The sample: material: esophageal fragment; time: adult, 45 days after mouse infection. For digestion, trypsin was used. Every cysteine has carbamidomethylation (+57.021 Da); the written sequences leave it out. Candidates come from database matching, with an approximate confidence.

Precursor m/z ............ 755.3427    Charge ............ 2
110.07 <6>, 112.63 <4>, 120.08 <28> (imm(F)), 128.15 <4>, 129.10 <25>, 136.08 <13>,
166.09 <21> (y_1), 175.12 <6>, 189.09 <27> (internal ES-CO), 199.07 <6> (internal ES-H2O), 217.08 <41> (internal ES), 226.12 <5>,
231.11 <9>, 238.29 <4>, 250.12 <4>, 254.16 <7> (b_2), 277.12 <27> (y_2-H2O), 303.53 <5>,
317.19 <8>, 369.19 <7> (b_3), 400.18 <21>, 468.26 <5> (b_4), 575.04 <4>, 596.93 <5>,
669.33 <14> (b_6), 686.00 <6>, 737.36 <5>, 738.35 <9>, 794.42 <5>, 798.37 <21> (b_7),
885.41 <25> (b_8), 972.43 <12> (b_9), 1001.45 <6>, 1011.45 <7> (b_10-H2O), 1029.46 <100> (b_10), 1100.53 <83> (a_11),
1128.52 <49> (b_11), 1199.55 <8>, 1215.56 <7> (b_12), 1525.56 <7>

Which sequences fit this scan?
RPDVSNESSGVSEF 99%

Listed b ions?
b2, b3, b4, b6, b7, b8, b9, b10, b11 and b12.

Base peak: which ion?
m/z 1029.46 represents b_10, namely the first 10 residues (RPDVSNESSG), charge 1+.

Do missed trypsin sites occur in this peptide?
The peptide contains none.

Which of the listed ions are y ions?
y1.